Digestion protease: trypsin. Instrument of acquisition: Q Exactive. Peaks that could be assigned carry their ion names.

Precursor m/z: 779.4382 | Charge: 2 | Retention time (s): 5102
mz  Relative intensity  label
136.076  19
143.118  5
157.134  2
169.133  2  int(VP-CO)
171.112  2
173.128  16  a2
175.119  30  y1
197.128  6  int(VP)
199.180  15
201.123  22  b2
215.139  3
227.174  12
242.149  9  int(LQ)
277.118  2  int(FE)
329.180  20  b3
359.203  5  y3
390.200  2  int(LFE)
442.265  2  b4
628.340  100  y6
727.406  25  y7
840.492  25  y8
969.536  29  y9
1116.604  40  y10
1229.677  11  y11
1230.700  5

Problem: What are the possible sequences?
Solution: SLQLFELVPTAPSR
P(correct): 85%

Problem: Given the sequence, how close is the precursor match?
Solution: Expected m/z 779.4354; deviation +3.6 ppm.

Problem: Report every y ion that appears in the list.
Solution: y1, y3, y6, y7, y8, y9, y10 and y11.

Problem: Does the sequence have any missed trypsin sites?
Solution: No missed cleavages.

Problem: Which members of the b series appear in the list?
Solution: b2, b3 and b4.